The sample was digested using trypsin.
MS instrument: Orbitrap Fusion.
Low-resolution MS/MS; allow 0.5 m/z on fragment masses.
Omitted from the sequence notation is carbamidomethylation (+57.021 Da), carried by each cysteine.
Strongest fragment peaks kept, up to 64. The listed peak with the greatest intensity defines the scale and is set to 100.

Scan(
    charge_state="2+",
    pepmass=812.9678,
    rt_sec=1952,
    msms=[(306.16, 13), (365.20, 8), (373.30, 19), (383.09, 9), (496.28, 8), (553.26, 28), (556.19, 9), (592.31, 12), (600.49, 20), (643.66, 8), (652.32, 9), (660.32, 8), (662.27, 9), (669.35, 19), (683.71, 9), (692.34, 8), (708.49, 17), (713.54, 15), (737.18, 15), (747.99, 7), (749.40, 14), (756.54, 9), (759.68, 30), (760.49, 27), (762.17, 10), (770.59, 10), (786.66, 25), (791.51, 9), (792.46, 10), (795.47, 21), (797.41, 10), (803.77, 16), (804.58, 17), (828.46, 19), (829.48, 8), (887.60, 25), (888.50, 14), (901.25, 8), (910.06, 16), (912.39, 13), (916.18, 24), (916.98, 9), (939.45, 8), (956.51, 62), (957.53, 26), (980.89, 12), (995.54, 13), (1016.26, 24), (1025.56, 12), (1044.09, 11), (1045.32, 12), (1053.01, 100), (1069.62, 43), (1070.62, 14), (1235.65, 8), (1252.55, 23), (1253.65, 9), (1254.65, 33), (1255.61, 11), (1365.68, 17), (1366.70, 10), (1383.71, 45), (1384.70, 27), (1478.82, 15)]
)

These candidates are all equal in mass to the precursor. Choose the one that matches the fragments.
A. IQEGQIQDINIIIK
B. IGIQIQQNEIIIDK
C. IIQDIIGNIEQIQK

A

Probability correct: 0.99
Explained peaks: y3 373.30 | b5 556.19 | y5 600.49 | b6-NH3 652.32 | b6 669.35 | y12++ 692.34 | y6 713.54 | y13++ 756.54 | b7 797.41 | precursor-H2O++ 803.77 | y7 828.46 | y7 isotope 829.48 | b8 912.39 | y8-NH3 939.45 | y8 956.51 | y8 isotope 957.53 | b9 1025.56 | y9 1069.62 | y9 isotope 1070.62 | b11-NH3 1235.65 | b11 1252.55 | b11 isotope 1253.65 | y11 1254.65 | y11 isotope 1255.61 | b12 1365.68 | y12 1383.71 | y12 isotope 1384.70 | b13 1478.82